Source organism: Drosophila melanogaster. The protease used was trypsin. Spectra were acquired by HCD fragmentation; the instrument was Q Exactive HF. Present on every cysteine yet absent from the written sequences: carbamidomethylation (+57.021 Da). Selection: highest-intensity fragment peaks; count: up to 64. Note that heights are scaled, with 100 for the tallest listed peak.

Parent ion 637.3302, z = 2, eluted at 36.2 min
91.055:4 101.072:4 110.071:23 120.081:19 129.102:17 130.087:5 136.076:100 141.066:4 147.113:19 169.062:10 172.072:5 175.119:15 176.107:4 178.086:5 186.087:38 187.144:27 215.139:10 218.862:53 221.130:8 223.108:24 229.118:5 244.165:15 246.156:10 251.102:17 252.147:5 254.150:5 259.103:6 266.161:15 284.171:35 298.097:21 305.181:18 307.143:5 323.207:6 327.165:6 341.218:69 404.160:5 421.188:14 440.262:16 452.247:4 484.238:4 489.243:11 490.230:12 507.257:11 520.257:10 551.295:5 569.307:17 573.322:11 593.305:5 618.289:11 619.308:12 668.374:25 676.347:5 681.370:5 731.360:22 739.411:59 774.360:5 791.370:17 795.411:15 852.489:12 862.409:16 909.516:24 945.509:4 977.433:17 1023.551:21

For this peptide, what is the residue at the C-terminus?
Lysine, symbol K.

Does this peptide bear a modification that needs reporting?
Nope.

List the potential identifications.
YSNGLAVEGVHK
Confidence: 0.99

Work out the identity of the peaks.
110.071: H immonium, 129.102: y1-H2O+, 130.087: y1-NH3+, 136.076: Y immonium, 147.113: y1+, 223.108: a2+, 251.102: b2+, 259.103: internal-SNG, 266.161: y2-H2O+, 284.171: y2+, 341.218: internal-GLAV, 404.160: b4-H2O+, 440.262: y4+, 551.295: y5-H2O+, 569.307: y5+, 668.374: y6+, 739.411: y7+, 852.489: y8+, 909.516: y9+, 1023.551: y10+

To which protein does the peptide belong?
Nicalin (CG4972, Q8MZ34), residues 348 to 359 (other genes whose proteins hold it: 1).

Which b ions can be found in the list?
b2.